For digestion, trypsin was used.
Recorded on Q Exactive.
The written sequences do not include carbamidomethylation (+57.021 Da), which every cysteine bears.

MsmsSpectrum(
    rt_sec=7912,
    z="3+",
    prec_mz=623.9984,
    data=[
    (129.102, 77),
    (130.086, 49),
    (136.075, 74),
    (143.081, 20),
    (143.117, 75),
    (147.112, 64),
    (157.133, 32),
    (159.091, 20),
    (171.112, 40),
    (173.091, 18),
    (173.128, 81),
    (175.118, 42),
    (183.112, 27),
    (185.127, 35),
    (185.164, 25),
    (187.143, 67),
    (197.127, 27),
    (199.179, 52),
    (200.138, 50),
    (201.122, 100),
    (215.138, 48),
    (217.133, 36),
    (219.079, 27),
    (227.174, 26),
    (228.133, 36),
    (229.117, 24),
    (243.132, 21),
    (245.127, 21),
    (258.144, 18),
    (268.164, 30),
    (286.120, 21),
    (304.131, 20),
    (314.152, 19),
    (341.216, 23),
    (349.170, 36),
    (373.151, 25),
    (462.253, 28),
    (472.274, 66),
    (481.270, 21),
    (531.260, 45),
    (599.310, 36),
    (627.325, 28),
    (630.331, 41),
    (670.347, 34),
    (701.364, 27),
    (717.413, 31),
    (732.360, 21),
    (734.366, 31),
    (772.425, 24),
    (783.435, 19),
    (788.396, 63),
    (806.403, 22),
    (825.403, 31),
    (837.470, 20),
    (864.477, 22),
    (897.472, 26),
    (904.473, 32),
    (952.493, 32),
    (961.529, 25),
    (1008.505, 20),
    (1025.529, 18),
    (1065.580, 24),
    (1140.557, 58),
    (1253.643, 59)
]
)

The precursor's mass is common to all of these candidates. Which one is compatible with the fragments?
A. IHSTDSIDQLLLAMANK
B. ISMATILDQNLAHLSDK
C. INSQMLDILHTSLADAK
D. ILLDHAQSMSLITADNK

ISMATILDQNLAHLSDK, option B.

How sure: 0.99
Matched peaks: {"129.102": "y1-H2O", "130.086": "y1-NH3", "147.112": "y1", "173.128": "a2", "183.112": "b2-H2O", "201.122": "b2", "286.120": "int MAT-H2O", "304.131": "int MAT", "314.152": "b3-H2O", "349.170": "y3", "462.253": "y4", "599.310": "y5", "627.325": "y11²⁺", "670.347": "y6", "783.435": "y7", "897.472": "y8", "1008.505": "y9-NH3", "1025.529": "y9", "1140.557": "y10", "1253.643": "y11"}